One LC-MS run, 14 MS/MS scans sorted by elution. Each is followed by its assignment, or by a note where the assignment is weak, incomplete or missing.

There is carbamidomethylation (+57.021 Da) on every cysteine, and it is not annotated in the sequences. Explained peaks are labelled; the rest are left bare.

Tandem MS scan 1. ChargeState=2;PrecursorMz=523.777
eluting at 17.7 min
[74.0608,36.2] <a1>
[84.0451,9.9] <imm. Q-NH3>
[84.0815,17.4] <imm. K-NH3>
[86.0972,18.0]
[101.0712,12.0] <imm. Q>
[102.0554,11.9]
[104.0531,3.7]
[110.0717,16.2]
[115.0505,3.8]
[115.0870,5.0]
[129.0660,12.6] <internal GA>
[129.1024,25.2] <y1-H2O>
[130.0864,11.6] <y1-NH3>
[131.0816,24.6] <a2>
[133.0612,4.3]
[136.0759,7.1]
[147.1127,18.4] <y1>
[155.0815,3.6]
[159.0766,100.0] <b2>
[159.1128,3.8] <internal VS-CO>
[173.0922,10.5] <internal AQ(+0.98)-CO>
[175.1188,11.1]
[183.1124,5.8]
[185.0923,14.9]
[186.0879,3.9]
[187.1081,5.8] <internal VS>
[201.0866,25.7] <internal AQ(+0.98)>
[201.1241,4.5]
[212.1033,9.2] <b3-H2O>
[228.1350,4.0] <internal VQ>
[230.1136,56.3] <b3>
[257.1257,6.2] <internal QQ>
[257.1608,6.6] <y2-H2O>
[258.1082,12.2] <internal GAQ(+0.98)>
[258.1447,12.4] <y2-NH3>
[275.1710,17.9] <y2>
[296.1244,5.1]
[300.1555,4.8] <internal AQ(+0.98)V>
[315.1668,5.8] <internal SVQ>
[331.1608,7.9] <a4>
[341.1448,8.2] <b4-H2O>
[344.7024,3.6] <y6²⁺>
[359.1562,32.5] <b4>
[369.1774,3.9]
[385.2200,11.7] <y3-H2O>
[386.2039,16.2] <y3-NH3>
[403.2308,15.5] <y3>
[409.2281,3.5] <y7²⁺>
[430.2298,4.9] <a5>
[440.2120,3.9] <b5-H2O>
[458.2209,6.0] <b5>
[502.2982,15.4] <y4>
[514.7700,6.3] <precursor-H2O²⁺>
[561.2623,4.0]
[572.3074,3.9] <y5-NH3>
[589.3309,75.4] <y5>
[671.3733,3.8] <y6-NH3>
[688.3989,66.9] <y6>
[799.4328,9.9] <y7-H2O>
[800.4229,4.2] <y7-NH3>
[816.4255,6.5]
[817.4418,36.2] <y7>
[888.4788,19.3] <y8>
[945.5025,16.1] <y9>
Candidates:
  TGAQ(+0.98)VSVQQK - almost certain
Modified residues: deamidation on Q4; Chemical formula: C43H75N13O17; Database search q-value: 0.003; Precursor neutral mass: 1045.539 Da

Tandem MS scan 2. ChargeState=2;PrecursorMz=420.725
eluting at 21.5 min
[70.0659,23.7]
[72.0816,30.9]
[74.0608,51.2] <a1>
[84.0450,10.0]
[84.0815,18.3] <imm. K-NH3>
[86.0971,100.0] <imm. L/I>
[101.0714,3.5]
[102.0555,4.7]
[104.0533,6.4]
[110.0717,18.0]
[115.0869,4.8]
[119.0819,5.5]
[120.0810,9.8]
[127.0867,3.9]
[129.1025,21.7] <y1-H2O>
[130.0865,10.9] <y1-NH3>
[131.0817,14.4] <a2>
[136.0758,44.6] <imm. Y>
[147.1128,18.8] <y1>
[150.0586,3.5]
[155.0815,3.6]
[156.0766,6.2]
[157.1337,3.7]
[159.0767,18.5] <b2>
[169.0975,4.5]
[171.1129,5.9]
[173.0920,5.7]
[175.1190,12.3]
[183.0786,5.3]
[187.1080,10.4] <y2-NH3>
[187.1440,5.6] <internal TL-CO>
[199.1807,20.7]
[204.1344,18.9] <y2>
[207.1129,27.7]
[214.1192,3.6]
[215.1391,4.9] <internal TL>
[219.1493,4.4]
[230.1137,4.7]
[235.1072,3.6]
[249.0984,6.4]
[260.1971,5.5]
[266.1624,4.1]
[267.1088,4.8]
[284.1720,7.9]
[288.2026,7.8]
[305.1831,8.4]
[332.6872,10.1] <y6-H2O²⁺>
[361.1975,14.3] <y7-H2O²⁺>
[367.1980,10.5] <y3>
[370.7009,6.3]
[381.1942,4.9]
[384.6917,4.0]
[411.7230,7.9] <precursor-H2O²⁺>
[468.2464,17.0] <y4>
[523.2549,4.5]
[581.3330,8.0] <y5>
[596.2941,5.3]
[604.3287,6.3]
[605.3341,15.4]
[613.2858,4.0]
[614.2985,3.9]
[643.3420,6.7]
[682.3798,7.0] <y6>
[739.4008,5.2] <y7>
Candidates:
  TGTLTYGK - almost certain
Modified residues: none; Chemical formula: C37H61N9O13; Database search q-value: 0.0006; Precursor neutral mass: 839.435 Da

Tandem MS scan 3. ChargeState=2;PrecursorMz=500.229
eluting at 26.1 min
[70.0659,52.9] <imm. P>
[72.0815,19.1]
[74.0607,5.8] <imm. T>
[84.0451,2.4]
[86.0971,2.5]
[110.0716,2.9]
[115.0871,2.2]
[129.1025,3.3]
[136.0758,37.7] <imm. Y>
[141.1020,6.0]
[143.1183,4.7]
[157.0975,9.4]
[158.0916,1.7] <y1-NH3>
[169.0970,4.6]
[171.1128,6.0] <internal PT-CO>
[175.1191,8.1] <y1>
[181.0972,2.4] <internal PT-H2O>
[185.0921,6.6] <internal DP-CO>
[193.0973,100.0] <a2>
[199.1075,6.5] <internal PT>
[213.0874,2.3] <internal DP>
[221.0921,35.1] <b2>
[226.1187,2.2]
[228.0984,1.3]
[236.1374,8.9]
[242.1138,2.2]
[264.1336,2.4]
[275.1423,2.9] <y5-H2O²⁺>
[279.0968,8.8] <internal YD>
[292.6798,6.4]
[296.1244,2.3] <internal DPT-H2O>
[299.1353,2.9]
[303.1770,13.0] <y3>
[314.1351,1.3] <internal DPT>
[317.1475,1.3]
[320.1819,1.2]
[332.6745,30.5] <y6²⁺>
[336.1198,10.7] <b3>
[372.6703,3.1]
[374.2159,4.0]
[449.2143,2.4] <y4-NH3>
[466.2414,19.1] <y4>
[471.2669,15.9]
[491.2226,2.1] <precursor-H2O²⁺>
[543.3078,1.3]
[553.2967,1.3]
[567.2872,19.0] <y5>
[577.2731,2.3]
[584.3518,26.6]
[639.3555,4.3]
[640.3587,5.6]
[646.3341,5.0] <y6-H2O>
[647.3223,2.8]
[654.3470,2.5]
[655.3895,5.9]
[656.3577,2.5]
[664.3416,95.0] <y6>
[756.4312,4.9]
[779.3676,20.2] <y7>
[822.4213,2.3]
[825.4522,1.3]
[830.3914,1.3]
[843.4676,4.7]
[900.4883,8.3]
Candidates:
  GYDPTYGAR - almost certain
Modified residues: none; Chemical formula: C44H62N12O15; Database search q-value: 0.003; Precursor neutral mass: 998.443 Da

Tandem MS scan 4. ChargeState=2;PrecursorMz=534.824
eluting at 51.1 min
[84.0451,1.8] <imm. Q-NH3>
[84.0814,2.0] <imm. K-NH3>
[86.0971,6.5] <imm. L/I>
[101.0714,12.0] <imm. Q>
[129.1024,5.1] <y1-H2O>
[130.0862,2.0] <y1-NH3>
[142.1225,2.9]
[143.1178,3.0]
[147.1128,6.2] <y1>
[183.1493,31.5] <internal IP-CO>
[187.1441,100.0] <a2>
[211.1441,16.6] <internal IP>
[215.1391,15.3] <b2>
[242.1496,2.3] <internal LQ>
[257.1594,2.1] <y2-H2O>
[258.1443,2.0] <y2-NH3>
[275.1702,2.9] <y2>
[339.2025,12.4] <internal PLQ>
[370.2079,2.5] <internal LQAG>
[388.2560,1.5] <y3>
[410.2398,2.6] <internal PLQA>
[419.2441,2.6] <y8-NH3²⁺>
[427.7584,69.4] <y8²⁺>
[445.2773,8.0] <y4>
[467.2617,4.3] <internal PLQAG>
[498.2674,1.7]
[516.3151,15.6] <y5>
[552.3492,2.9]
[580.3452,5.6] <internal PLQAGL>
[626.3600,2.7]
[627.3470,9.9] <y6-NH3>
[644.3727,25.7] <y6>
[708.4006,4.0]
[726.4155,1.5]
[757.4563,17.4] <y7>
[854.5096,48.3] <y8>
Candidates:
  TIPLQAGLQK - almost certain
Modified residues: none; Chemical formula: C48H85N13O14; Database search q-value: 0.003; Precursor neutral mass: 1067.633 Da

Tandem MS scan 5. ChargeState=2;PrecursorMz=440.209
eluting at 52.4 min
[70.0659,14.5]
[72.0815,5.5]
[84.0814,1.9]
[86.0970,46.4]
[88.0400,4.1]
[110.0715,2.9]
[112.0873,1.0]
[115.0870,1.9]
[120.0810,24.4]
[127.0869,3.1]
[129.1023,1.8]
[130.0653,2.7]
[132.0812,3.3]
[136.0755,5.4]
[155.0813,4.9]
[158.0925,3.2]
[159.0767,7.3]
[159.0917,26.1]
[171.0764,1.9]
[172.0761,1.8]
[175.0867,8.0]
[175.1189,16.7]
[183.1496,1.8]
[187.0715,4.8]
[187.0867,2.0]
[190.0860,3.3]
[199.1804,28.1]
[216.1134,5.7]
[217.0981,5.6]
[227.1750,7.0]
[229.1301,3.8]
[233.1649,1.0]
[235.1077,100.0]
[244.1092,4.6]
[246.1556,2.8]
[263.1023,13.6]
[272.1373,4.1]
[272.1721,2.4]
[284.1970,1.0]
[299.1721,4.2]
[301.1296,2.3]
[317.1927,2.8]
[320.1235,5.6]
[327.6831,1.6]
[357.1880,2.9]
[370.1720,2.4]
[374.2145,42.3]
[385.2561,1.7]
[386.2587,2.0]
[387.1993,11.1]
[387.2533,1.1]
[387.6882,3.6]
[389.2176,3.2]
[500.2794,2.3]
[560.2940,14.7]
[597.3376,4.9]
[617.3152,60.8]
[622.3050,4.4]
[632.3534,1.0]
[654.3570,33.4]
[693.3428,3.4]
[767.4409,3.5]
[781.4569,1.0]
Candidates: unknown
Precursor neutral mass: 878.403 Da

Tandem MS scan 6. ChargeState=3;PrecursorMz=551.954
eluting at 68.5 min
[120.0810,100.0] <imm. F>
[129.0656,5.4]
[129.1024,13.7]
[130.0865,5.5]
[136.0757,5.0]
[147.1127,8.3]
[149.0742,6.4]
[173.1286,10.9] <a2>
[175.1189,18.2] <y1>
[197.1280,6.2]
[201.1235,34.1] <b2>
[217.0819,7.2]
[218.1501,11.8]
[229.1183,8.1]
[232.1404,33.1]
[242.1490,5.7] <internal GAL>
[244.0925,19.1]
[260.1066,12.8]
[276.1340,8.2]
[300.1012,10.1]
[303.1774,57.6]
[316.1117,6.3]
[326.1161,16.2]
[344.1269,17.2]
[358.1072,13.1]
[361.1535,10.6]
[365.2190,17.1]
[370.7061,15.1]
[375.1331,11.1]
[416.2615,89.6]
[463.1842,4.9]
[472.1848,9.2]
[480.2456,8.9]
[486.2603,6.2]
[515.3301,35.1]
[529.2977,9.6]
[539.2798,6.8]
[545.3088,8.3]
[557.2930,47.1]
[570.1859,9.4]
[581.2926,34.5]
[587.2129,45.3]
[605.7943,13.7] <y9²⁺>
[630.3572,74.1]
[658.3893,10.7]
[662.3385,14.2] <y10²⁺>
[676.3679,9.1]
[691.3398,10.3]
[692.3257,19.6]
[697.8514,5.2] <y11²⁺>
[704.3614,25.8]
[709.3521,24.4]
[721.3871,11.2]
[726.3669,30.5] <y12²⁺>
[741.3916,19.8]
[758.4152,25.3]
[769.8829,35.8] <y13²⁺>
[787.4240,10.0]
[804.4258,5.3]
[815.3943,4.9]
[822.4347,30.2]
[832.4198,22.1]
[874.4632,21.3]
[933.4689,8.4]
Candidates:
  LSGALTEEEFRPFR via the M+2 peak - highly likely
Modified residues: none; Chemical formula: C74H114N20O23; Precursor neutral mass: 1652.840 Da (M+2 peak)

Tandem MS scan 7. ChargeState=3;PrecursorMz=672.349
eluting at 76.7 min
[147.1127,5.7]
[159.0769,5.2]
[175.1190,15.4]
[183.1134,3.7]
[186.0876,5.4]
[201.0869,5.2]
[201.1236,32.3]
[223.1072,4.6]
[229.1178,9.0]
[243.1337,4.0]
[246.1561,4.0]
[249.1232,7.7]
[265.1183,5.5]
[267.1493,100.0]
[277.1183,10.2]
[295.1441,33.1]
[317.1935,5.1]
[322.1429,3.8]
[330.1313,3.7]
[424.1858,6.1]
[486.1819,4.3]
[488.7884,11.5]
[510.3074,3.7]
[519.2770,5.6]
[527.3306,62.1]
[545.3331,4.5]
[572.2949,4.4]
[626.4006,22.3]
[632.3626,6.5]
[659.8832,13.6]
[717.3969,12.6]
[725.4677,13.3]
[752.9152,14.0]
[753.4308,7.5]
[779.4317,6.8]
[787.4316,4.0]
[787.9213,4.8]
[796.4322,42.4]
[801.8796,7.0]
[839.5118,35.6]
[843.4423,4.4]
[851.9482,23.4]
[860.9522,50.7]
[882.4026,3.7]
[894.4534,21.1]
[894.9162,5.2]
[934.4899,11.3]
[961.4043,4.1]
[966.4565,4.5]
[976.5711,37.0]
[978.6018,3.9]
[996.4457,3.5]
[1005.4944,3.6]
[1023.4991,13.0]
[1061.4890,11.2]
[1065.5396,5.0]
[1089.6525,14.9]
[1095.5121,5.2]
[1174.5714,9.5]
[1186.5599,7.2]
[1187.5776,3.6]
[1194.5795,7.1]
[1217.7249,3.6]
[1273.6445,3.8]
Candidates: none found
Precursor neutral mass: 2014.025 Da

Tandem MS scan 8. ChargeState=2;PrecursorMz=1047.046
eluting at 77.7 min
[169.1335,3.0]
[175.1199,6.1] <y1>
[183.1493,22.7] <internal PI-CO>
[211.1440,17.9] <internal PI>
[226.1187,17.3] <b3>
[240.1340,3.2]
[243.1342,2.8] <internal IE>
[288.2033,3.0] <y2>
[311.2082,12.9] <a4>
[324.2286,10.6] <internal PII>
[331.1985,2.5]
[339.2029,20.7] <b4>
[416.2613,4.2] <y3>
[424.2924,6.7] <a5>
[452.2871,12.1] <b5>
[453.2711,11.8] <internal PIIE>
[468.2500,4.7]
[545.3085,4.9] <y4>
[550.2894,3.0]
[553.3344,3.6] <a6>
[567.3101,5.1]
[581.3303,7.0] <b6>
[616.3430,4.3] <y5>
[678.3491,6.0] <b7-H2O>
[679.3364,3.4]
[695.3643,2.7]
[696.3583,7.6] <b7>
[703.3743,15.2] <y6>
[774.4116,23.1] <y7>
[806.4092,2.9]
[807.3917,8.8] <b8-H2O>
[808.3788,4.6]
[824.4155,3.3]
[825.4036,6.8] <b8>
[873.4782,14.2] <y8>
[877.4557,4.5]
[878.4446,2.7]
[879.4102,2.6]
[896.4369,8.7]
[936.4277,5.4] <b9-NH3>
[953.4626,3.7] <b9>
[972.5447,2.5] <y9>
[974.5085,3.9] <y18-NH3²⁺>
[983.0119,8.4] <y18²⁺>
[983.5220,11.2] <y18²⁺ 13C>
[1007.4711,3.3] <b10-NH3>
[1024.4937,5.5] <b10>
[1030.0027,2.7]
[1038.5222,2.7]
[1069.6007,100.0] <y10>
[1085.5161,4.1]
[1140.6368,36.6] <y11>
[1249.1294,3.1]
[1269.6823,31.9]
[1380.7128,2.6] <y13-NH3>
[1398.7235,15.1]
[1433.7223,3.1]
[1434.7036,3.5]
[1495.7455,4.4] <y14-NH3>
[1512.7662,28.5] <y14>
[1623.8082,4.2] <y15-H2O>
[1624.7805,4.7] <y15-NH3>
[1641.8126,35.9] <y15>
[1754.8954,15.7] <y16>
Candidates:
  GAPIIEDT(+27.99)QAPVVASAEQLR - highly likely
Modified residues: formylation on T8; Chemical formula: C90H149N25O32; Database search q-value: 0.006; Precursor neutral mass: 2092.077 Da

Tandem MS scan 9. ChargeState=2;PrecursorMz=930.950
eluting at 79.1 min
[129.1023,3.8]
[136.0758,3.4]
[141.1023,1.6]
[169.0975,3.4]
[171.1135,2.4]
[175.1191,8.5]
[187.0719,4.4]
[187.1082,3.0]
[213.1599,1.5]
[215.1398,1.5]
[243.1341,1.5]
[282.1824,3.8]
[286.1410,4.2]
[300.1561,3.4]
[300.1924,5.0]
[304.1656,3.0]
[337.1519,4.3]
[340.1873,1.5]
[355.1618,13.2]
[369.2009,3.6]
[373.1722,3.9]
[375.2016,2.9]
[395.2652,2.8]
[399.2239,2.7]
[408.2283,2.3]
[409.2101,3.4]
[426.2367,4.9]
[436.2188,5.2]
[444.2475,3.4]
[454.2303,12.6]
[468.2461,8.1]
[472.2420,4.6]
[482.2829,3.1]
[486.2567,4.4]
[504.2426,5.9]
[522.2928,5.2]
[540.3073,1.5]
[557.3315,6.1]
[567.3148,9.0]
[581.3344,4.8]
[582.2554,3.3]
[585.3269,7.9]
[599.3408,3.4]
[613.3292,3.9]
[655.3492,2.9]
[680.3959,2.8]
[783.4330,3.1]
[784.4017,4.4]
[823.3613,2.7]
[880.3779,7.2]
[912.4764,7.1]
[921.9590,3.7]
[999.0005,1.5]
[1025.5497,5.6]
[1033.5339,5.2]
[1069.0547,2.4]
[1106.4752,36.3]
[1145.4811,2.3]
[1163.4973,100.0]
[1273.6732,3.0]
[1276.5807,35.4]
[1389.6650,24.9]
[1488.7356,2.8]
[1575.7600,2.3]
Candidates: none found
Precursor neutral mass: 1859.885 Da

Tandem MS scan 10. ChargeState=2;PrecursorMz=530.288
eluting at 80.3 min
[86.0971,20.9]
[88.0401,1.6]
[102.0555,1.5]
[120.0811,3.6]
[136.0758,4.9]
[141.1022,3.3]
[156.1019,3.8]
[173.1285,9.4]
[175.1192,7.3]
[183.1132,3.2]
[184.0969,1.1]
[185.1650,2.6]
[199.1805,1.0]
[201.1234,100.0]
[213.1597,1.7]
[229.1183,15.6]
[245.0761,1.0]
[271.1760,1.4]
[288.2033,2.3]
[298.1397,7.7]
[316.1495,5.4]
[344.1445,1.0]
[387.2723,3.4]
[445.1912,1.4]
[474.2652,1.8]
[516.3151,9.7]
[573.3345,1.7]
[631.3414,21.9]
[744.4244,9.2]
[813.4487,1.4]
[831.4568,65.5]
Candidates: unidentified
Precursor neutral mass: 1058.561 Da

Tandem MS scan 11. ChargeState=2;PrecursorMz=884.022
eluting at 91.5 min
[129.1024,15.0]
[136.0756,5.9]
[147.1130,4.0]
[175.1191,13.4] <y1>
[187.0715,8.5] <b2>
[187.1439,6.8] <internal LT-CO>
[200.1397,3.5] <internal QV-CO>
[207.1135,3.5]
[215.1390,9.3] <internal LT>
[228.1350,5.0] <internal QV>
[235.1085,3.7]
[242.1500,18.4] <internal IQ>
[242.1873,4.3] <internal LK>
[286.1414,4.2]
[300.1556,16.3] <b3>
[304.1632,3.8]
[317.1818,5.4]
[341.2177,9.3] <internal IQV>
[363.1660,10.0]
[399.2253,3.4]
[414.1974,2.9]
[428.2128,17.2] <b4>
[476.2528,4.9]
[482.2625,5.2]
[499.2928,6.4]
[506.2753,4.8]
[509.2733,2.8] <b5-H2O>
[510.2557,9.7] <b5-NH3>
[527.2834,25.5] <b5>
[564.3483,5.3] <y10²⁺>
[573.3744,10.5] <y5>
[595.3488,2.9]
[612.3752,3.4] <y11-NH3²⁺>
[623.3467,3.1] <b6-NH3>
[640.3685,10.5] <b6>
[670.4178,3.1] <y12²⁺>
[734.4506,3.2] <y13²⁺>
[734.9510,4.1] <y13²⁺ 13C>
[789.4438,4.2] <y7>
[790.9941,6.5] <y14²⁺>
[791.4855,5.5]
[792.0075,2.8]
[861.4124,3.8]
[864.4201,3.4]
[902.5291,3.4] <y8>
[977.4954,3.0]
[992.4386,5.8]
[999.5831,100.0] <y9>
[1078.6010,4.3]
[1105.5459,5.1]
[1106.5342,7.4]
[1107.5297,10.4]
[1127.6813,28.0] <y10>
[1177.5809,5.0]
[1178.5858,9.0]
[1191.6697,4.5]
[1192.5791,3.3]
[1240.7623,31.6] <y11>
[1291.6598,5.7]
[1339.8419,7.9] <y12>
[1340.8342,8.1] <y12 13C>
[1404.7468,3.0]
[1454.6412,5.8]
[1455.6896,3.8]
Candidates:
  GEIQVLKPLTDTILAR - almost certain
Modified residues: none; Chemical formula: C79H139N21O24; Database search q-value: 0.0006; Precursor neutral mass: 1766.029 Da

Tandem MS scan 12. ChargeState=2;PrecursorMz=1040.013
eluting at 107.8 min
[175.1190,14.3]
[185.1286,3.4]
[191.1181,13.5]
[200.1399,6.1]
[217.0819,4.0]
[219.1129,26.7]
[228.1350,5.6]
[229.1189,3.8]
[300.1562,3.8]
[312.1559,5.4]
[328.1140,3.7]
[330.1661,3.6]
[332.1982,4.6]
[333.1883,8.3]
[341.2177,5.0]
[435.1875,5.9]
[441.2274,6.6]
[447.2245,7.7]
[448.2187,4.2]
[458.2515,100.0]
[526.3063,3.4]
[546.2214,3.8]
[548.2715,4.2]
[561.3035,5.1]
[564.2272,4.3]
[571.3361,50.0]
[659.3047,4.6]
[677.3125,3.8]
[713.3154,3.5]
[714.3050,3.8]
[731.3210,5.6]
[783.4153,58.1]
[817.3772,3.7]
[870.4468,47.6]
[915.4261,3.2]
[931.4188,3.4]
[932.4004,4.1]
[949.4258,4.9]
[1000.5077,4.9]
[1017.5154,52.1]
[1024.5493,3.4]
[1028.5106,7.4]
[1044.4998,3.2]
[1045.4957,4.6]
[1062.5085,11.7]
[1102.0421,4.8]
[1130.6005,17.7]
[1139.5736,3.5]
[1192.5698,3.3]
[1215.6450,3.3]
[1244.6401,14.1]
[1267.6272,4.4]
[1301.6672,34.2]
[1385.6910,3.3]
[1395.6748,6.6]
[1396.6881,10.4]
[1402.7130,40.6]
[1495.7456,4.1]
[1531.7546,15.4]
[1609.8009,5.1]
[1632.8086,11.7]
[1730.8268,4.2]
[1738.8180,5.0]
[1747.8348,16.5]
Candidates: no peptide assigned
Precursor neutral mass: 2078.011 Da

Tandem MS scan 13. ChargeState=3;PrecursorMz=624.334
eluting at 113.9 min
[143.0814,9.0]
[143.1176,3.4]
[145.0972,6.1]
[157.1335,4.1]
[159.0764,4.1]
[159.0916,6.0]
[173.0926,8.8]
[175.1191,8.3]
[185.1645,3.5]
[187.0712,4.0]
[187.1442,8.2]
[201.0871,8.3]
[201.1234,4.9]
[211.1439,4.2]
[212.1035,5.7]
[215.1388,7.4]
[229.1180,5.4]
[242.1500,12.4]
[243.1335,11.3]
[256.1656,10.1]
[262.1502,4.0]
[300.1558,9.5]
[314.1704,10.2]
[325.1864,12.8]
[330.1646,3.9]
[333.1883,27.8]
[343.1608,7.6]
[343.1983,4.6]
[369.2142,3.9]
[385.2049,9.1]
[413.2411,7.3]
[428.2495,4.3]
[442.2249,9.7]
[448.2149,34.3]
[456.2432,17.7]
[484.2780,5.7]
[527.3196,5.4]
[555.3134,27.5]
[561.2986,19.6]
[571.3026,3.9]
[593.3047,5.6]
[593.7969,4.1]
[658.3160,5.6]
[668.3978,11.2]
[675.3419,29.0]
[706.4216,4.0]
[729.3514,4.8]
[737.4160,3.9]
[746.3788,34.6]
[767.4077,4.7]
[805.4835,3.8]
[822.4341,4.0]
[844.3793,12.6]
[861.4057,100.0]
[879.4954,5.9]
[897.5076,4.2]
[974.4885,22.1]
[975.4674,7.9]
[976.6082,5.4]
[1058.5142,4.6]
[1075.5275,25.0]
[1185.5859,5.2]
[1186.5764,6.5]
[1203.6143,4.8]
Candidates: no reliable match
Precursor neutral mass: 1869.980 Da

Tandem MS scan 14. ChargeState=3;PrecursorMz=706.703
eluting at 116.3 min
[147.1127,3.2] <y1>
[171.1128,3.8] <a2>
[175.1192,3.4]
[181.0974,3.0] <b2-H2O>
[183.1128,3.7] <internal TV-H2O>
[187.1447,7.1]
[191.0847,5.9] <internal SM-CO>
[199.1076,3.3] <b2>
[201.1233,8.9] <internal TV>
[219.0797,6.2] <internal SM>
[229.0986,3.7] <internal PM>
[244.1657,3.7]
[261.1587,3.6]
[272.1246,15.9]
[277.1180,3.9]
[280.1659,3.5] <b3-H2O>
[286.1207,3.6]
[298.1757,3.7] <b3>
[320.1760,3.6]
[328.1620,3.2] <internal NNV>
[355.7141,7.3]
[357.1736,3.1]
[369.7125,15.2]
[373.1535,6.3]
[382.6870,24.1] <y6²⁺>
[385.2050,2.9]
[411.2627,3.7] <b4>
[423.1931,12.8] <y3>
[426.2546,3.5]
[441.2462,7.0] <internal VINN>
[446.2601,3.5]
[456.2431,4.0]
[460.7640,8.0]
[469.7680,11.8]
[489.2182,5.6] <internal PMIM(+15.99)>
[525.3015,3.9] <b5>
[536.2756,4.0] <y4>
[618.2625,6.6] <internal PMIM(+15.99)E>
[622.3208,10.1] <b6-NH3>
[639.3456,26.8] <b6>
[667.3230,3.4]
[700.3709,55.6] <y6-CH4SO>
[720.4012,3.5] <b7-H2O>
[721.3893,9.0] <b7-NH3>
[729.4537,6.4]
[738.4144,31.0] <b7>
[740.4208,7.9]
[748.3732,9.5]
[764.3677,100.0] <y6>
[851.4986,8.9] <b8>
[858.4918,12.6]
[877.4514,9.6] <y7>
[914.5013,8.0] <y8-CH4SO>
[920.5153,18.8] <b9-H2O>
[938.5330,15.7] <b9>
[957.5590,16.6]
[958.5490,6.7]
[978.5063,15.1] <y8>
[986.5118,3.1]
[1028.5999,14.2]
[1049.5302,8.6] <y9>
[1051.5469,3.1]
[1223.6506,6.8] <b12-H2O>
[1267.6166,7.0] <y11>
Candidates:
  PTVINNVLSMATIPMIM(+15.99)EK - almost certain
Modified residues: oxidation on M17; Chemical formula: C92H160N22O28S3; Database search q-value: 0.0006; Precursor neutral mass: 2117.087 Da

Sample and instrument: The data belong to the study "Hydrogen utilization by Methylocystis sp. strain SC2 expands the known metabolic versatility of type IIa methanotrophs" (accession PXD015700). The analysed material came from Methylocystis hydrogenophila. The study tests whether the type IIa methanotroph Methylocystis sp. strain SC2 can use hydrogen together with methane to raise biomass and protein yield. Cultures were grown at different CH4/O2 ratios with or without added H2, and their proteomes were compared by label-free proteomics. Cell pellets lysed by sonication in 2% sodium deoxycholate with TCEP at 95 °C, alkylated with iodoacetamide, digested with LysC and trypsin, SDC removed with TFA, C18 desalted; label-free LC-MS/MS on Q Exactive. The sample: strain: SC2; material: cells. Proteins were digested with trypsin. The peptides were measured on Q Exactive.